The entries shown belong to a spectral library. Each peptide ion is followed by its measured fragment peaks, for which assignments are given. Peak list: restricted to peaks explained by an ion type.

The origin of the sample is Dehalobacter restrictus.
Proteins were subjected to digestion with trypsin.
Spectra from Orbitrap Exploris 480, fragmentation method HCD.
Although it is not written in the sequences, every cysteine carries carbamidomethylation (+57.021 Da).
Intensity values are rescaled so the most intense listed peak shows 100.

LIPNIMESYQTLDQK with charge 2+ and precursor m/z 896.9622
BEGIN PEAKS
129.10/6 y1-18;
130.09/3 y1-17;
136.08/2 immonium Y;
147.11/6 y1;
184.11/10 internal-PN-28;
199.18/29 a2;
200.14/6 internal-NI-28;
212.10/100 internal-PN;
227.18/7 b2;
228.13/4 internal-NI;
257.16/8 y2-18;
258.15/13 y2-17;
261.09/2 internal-ME;
275.17/17 y2;
325.19/56 internal-IPN;
373.17/2 y3-17;
390.20/17 y3;
438.27/3 b4;
456.23/9 internal-PNIM;
458.22/4 internal-QTLD;
480.21/2 internal-SYQT;
503.28/10 y4;
585.27/10 internal-PNIME;
604.33/18 y5;
672.30/5 internal-PNIMES;
714.38/3 y6-18;
715.36/5 y6-17;
732.39/10 y6;
775.37/5 y13-17(2+);
783.88/16 y13(2+);
965.46/3 y8-17;
982.48/32 y8;
1093.51/6 y9-18;
1111.53/34 y9;
1224.56/3 y10-18;
1225.55/3 y10-17;
1242.57/46 y10;
1355.65/18 y11;
1469.69/8 y12;
1566.75/11 y13
END PEAKS
Conf.: 99%

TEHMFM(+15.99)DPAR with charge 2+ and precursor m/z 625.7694
BEGIN PEAKS
110.07/67 immonium H;
112.09/4 immonium R-17;
120.08/4 immonium F;
158.09/3 y1-17;
169.10/3 internal-PA;
175.12/32 y1;
203.10/11 a2;
231.10/4 b2;
249.10/6 internal-EH-18;
267.11/7 internal-EH;
269.11/8 internal-HM;
326.18/7 y3-17;
343.21/100 y3;
350.14/7 b3-18;
368.16/38 b3;
458.24/6 y4;
478.72/29 y8-64(2+);
499.20/4 b4;
510.72/30 y8(2+);
541.27/3 y5-64;
593.77/12 precursor-64(2+);
605.27/3 y5;
646.27/3 b5;
688.34/15 y6-64;
752.34/17 y6;
819.38/42 y7-64;
844.33/7 b7-64;
883.38/20 y7;
908.33/6 b7;
956.44/11 y8-64;
1020.44/4 y8
END PEAKS
Conf.: 85%
Alternative assignments: TEHM(+15.99)FMDPAR - 15%

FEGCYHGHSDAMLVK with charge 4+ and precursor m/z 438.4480
BEGIN PEAKS
110.07/9 immonium H;
120.08/100 immonium F;
129.10/16 y1-18;
130.09/16 y1-17;
133.04/3 immonium C(cam);
136.08/5 immonium Y;
147.11/19 y1;
167.09/1 internal-HG-28;
195.09/3 internal-HG;
218.06/2 internal-GC;
246.18/7 y2;
249.12/12 a2;
277.12/3 b2;
301.13/3 internal-YH;
316.17/1 internal-AML;
359.27/3 y3;
479.25/2 y9(2+);
490.31/1 y4;
492.22/2 y13(3+);
538.77/2 y10-18(2+);
547.77/5 y10(2+);
561.34/3 y5;
595.72/4 b10(2+);
629.30/2 y11(2+);
631.24/5 b11(2+);
676.37/1 y6;
763.40/3 y7;
957.48/2 y9
END PEAKS
Conf.: 99%

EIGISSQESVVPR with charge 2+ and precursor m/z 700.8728
BEGIN PEAKS
112.09/6 immonium R-17;
157.11/6 y1-18;
158.09/12 y1-17;
175.12/100 y1;
215.14/15 a2;
272.17/8 y2;
300.16/10 b3;
557.34/6 y5;
901.48/8 y8;
988.51/29 y9;
1158.61/14 y11
END PEAKS
Conf.: 99%

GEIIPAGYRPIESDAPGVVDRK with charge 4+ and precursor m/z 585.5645
BEGIN PEAKS
141.10/25 internal-PA-28;
155.08/11 internal-PG;
159.08/28 a2;
169.10/18 internal-PA;
187.07/66 b2;
199.18/20 internal-II-28;
227.18/6 internal-II;
254.15/7 internal-PGV;
272.16/16 a3;
300.16/85 b3;
303.21/17 y2;
385.24/7 a4;
385.73/100 y7(2+);
413.24/7 b4;
418.24/8 y3;
421.25/14 y8(2+);
468.24/4 internal-PGVVD;
517.31/31 y4;
522.28/4 y10(2+);
545.28/5 internal-PAGYR;
616.38/15 y5;
643.01/37 y18(3+);
673.40/53 y6;
770.45/94 y7;
841.49/18 y8;
870.96/4 y16-18(2+);
879.96/37 y16(2+);
906.47/4 y17-18(2+);
906.97/5 y17-18(2+) 13C;
915.48/48 y17(2+);
955.50/4 y18-17(2+);
956.51/5 y9;
964.00/31 y18(2+);
1043.55/5 y10
END PEAKS
Conf.: 99%